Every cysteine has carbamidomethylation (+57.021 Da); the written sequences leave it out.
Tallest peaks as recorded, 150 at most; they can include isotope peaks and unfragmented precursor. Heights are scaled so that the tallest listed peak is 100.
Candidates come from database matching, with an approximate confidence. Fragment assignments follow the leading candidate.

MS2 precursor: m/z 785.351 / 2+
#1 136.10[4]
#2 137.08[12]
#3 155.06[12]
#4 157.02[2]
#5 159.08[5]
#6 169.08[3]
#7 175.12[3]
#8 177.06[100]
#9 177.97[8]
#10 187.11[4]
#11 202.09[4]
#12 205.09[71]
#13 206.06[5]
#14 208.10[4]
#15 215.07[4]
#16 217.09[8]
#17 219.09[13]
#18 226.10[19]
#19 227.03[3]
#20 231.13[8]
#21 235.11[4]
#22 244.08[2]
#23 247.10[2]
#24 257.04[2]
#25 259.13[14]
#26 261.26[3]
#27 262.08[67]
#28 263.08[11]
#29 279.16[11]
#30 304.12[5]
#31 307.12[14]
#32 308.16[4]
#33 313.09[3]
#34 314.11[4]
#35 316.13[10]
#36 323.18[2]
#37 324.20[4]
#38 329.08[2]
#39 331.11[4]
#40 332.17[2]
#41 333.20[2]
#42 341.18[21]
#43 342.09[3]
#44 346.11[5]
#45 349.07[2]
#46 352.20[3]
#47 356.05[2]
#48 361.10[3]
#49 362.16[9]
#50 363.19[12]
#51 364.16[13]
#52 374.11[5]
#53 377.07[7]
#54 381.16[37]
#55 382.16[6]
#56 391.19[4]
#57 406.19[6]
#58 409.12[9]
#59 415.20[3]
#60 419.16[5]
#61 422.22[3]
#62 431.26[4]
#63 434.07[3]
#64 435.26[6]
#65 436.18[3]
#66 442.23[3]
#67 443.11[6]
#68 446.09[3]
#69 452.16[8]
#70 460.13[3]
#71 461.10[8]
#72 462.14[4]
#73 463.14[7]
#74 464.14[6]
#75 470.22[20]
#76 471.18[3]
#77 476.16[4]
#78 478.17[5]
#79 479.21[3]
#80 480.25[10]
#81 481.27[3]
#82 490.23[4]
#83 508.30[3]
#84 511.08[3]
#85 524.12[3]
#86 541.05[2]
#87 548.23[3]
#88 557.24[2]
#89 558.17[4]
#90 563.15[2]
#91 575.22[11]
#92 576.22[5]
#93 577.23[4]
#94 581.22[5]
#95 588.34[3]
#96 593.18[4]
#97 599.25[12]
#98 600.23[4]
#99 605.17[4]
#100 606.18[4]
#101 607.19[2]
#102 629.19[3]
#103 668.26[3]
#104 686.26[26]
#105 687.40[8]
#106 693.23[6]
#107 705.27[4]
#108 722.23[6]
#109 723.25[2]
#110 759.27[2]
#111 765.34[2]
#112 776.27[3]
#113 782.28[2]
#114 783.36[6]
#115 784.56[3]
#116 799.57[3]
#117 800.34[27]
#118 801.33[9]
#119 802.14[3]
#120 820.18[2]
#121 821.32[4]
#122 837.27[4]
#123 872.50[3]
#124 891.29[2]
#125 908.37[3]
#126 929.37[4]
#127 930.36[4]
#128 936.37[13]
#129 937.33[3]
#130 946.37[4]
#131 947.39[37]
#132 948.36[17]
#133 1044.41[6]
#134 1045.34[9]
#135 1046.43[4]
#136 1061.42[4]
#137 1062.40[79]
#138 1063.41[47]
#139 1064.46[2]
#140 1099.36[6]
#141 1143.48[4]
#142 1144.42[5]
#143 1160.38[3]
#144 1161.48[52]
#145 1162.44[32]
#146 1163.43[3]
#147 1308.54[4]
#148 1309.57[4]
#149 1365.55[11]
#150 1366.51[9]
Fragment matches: [(137.08, "y1-H2O"), (155.06, "y1"), (177.06, "a2"), (187.11, "b2-H2O"), (205.09, "b2"), (208.10, "y2-H2O"), (226.10, "y2"), (244.08, "b3-H2O"), (262.08, "b3"), (323.18, "y3-H2O"), (341.18, "y3"), (381.16, "a4"), (391.19, "b4-H2O"), (409.12, "b4"), (452.16, "y4-H2O"), (470.22, "y4"), (471.18, "y4+i"), (480.25, "a5"), (490.23, "b5-H2O"), (508.30, "b5"), (599.25, "y5"), (600.23, "y5+i"), (605.17, "b6-H2O"), (668.26, "y6-H2O"), (686.26, "y6"), (687.40, "y6+i"), (782.28, "y7-H2O"), (800.34, "y7"), (801.33, "y7+i"), (929.37, "y8-H2O"), (947.39, "y8"), (948.36, "y8+i"), (1044.41, "y9-H2O"), (1045.34, "y9-NH3"), (1046.43, "y9-NH3+i"), (1062.40, "y9"), (1063.41, "y9+i"), (1143.48, "y10-H2O"), (1144.42, "y10-NH3"), (1161.48, "y10"), (1162.44, "y10+i"), (1308.54, "y11"), (1365.55, "y12"), (1366.51, "y12+i")]
Rank 1: GFGFVDFNSEEDAK(+8.01)
Certainty: secure, 99%
Modified residues: a heavy SILAC label on K14 | Elemental formula: C64[13C]6H96N14[15N]2O25 | Intensity explained: 63% | Bond coverage: 12 of 13 | From protein: Nucleolin (NCL, P19338) | Residues: 611-624 | Protein's organism: Homo sapiens

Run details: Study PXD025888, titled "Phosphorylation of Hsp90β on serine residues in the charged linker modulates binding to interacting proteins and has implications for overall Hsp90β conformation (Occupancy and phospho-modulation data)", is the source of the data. Sample organism: Homo sapiens. Spectrometer: Orbitrap Fusion. Low-resolution MS/MS; allow 0.5 m/z on fragment masses.